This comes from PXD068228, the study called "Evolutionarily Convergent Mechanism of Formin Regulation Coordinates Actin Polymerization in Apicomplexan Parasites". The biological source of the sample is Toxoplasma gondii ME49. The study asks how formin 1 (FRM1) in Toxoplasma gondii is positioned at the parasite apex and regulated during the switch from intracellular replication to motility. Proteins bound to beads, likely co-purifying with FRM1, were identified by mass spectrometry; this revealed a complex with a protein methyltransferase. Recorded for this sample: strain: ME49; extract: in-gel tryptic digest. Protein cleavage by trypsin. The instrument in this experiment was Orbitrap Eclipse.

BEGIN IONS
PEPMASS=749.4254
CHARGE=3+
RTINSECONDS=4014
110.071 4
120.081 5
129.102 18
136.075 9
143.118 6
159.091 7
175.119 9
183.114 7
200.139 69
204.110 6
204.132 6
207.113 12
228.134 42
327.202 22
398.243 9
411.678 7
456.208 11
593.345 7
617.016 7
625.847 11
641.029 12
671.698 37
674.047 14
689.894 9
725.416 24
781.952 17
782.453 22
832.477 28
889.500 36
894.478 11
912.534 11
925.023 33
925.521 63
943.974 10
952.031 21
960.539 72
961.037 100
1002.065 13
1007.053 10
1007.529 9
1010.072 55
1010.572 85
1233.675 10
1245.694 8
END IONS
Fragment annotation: y1 at 175.119, y11^2 at 625.847, y12^2 at 689.894, y13^2 at 725.416, y14^2 at 781.952, y15^2 at 832.477, y16^2 at 889.500, y17^2 at 925.023, y18^2 at 960.539, y19^2 at 1010.072, b2 at 228.134, b3 at 327.202, b4 at 398.243, y18-NH3^2 at 952.031, a2 at 200.139, immonium F at 120.081, y14^2 M+1 at 782.453, y17^2 M+1 at 925.521, y18^2 M+1 at 961.037, y19^2 M+1 at 1010.572
Peptide call: NIVAANTIAKPTISSFSSLRR, 0.99
Chemical formula: C98H168N30O30; Taxon: Toxoplasma gondii; Order taken from the database: N1-I2, P11-R20